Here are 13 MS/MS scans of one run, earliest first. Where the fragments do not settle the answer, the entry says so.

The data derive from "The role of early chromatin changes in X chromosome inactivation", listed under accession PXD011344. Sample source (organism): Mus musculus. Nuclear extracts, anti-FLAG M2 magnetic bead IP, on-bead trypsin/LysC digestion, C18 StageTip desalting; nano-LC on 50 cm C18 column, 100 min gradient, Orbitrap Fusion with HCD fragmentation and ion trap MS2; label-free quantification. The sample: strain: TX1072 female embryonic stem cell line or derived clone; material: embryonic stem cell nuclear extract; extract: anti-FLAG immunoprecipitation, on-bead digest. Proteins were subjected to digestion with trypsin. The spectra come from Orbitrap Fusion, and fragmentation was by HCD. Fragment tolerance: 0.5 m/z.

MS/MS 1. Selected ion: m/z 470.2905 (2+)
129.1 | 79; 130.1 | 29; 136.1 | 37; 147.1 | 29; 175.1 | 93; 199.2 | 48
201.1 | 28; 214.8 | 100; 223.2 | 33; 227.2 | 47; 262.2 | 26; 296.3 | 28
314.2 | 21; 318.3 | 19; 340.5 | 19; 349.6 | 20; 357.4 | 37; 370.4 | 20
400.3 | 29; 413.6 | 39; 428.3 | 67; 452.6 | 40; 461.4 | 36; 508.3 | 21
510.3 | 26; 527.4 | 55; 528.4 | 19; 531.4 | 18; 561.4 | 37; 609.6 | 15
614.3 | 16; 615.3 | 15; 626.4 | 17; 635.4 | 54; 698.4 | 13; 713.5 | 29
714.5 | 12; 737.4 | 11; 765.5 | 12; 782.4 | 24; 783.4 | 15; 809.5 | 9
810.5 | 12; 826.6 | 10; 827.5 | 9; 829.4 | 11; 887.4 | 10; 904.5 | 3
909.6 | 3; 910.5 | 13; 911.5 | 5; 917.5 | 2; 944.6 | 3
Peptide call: SLLVSHKR (low, 50%)
What each peak is:
y1 175.1
y4 527.4
precursor-H2O^2 461.4
b2 201.1
b3-H2O 296.3
y4-NH3 510.3
b3 314.2
y6^2 370.4
y4 iso1 528.4
y5 626.4
b7 765.5

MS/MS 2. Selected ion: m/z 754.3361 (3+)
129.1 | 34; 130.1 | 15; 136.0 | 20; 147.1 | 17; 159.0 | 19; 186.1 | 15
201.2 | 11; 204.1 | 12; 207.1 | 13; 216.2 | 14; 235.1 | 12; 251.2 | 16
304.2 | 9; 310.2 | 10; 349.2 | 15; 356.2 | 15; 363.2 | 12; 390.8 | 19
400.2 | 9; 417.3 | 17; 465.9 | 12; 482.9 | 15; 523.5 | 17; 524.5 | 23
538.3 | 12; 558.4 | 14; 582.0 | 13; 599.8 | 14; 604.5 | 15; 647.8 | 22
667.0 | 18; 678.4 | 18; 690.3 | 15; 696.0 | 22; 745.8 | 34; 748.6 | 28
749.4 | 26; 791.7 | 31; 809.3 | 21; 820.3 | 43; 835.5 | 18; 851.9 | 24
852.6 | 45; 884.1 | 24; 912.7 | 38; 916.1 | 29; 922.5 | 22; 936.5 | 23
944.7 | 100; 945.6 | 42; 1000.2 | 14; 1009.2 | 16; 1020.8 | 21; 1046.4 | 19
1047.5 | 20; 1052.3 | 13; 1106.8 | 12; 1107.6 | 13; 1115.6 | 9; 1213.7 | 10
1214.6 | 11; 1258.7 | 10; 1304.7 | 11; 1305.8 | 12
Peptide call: no peptide assigned

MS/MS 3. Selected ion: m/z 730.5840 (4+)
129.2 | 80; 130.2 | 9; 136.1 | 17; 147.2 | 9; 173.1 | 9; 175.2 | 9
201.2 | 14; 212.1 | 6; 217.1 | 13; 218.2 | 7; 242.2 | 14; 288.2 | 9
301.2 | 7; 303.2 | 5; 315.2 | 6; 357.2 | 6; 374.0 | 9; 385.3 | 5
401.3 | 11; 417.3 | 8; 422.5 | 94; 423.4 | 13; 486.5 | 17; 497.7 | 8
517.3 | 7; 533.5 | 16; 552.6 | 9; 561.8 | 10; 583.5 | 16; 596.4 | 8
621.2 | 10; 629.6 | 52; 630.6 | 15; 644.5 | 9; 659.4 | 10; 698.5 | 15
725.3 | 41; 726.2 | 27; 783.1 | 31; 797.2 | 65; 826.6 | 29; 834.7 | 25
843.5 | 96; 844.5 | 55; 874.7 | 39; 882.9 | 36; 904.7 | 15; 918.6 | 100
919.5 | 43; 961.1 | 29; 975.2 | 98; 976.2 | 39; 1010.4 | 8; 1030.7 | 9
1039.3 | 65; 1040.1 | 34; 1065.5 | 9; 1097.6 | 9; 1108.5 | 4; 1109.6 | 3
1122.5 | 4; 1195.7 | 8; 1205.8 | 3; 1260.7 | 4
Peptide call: REDSMEDRGEEDDSLAIKPPQQMSR (fairly high, 90%)
Chemical formula: C116H191N37O47S2
Source protein: Cyclin-dependent kinase 11B (Cdk11b, P24788)
What each peak is:
b16^2 918.6
b17^2 975.2
y7 843.5
y7^2 422.5
a1 129.2
b18^2 1039.3
y7 iso1 844.5
b12^2 725.3
b15^2 882.9
b13^2 783.1
b14^2 826.6
y8^2 486.5
b3^2 201.2
b3 401.3
y6^2 374.0
y1 175.2

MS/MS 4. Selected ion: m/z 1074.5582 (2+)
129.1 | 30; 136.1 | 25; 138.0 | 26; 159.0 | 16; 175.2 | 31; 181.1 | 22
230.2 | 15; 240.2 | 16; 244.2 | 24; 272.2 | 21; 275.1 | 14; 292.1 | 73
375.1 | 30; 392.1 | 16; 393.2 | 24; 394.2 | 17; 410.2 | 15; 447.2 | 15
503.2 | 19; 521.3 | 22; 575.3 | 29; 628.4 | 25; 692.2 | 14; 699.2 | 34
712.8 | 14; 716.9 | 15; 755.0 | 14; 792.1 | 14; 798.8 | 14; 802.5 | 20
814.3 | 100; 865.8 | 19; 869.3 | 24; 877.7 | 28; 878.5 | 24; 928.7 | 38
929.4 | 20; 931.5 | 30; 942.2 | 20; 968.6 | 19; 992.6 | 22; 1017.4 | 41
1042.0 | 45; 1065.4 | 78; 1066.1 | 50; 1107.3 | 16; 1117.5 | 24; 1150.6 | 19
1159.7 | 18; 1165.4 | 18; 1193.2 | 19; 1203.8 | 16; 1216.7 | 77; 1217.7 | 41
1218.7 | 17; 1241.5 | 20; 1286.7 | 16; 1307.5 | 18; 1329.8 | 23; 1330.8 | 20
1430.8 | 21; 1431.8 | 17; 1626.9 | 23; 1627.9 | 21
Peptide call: none found

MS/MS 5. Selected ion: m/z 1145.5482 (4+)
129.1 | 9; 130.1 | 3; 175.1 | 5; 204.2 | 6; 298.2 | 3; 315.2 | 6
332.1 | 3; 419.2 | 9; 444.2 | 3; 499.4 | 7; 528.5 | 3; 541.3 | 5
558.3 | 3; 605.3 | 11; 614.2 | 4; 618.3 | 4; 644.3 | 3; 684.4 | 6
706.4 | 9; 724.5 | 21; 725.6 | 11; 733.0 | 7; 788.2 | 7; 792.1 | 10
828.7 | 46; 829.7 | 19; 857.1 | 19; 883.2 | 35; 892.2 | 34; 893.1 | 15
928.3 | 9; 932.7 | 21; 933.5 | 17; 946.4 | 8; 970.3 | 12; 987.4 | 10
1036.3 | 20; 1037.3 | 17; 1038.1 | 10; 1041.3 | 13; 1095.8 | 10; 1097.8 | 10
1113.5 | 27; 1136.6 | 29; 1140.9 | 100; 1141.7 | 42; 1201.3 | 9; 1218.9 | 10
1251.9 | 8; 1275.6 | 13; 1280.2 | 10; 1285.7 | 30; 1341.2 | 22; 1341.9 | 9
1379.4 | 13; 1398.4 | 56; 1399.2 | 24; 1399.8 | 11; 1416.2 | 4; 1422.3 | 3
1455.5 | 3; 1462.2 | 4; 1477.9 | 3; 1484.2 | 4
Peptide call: no peptide assigned

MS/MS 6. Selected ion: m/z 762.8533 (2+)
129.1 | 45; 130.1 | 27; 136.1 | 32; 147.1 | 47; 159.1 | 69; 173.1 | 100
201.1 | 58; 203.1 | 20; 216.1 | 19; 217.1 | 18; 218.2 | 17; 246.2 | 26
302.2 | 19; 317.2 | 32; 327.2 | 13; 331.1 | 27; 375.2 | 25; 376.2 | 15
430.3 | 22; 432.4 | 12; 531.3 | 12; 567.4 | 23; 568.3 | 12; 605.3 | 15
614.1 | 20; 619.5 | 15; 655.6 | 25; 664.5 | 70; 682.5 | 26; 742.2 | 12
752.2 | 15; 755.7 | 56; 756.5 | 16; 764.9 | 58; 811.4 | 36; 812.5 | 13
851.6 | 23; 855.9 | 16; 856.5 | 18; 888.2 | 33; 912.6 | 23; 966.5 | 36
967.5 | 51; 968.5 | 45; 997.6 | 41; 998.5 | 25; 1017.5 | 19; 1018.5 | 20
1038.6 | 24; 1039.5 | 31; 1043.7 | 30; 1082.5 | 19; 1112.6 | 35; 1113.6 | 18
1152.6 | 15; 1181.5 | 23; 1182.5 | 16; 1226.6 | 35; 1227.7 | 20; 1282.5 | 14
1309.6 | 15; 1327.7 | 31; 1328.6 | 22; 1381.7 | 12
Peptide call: no reliable match

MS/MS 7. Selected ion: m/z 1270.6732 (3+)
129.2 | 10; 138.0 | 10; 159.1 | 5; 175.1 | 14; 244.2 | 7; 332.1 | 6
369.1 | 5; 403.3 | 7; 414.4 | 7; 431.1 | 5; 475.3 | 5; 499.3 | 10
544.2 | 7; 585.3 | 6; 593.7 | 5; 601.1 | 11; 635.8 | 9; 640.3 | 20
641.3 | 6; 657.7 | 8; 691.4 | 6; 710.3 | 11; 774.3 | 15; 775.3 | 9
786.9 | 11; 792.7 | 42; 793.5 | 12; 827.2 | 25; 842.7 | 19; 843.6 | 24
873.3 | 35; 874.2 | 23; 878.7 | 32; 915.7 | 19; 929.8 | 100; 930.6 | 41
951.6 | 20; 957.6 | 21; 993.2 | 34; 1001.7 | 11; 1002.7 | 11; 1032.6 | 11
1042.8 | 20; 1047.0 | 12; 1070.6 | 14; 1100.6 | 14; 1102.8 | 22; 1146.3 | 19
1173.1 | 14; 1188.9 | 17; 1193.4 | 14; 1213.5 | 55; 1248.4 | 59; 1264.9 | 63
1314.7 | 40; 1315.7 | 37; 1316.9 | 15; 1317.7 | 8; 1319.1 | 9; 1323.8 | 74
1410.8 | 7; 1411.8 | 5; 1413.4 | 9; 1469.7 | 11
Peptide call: unidentified

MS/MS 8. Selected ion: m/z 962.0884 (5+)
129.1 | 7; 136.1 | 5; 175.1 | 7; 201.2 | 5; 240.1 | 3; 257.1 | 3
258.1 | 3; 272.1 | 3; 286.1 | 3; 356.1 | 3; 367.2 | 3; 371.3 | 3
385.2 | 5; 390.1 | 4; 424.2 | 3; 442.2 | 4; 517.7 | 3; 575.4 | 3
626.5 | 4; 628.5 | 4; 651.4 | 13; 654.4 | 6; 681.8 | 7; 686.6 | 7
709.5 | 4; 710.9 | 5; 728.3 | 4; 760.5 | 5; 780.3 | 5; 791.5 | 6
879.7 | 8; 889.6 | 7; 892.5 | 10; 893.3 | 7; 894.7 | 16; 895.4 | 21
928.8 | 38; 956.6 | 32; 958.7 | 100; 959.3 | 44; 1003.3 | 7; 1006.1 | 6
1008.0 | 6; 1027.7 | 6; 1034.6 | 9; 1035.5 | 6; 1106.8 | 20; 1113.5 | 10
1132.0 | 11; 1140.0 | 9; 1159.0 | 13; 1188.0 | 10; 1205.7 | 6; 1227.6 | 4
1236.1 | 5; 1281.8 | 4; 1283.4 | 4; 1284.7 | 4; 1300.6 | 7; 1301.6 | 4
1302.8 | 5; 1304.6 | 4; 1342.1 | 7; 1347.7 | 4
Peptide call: not identified

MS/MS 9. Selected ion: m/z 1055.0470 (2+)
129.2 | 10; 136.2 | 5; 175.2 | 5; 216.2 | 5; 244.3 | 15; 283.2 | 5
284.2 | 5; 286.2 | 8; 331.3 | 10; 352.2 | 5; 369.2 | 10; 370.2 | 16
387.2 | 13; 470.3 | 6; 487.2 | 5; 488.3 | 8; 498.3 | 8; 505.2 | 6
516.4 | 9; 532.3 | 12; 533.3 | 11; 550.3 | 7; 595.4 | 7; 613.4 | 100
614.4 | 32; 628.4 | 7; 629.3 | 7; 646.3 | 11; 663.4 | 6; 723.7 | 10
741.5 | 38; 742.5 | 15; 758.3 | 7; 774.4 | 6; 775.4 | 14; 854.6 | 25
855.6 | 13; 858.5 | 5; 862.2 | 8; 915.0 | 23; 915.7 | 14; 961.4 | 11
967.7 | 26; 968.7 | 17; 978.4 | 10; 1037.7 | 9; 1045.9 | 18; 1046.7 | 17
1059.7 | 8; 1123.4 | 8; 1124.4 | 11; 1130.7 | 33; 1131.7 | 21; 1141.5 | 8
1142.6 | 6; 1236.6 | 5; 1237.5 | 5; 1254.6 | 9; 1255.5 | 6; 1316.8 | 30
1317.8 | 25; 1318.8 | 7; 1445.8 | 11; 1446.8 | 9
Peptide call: not identified

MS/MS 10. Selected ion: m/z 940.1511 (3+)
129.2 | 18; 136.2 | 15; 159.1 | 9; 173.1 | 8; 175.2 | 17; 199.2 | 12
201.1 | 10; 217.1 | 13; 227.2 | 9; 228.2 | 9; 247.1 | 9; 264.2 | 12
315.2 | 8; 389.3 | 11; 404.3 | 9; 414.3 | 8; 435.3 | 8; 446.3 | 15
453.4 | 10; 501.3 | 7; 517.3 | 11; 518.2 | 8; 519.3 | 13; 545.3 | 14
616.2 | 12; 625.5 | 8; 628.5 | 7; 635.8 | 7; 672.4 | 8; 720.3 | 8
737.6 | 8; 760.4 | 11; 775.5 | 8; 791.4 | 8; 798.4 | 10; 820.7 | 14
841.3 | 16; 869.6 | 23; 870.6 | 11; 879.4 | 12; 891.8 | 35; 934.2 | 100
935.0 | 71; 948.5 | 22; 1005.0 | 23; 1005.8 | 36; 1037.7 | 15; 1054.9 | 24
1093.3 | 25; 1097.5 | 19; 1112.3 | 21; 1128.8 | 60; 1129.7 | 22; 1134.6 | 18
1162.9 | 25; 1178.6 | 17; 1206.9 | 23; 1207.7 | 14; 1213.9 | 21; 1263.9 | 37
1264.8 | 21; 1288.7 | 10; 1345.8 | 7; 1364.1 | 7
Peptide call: none found

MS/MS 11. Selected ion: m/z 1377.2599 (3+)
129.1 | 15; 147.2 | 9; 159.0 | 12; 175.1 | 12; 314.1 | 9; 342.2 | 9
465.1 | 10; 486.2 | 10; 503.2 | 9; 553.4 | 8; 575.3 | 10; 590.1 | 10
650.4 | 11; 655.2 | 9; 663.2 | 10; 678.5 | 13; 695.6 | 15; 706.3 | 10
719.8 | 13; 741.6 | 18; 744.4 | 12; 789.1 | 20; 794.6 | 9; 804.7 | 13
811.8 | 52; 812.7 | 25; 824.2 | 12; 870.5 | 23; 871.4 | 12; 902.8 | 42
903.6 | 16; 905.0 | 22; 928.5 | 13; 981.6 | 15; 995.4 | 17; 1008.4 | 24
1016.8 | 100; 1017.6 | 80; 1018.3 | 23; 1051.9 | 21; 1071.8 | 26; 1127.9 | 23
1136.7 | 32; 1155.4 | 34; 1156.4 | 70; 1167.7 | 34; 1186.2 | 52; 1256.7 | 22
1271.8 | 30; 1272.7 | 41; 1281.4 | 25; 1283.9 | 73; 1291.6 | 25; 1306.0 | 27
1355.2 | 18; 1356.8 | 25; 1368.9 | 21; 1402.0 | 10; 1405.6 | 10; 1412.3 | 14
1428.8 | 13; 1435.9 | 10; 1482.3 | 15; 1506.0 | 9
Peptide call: none found

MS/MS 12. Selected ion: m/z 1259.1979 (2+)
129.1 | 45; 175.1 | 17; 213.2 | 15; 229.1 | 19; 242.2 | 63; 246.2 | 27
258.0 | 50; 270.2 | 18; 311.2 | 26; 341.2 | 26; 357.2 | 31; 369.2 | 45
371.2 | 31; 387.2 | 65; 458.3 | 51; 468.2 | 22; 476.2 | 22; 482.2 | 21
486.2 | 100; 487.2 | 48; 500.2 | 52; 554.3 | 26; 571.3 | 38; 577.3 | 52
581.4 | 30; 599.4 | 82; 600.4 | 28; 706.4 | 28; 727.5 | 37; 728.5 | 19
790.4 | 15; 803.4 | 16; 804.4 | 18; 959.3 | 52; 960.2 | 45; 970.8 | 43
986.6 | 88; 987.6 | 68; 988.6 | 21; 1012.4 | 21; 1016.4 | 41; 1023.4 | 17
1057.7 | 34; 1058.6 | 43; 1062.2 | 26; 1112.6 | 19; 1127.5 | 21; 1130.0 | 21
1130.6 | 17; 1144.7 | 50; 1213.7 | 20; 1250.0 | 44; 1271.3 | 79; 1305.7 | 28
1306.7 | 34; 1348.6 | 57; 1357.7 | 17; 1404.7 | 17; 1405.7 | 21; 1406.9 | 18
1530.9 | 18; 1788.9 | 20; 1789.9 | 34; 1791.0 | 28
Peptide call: not identified

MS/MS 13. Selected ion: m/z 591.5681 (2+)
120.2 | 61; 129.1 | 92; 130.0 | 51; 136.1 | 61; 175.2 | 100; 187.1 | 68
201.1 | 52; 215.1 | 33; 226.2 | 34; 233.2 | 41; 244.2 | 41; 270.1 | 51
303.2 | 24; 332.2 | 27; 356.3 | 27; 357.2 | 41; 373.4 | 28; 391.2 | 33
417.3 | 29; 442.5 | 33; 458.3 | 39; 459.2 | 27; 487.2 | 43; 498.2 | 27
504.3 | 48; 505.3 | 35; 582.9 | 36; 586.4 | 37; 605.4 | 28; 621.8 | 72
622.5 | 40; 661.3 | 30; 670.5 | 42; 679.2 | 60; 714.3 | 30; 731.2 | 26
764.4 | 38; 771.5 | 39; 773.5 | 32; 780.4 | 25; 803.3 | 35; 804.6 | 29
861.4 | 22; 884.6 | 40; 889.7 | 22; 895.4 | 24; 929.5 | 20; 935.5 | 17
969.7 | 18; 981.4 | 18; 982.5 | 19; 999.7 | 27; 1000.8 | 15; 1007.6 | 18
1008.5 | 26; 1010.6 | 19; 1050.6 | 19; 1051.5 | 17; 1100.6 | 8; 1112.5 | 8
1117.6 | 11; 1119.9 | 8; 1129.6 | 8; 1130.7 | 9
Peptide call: unknown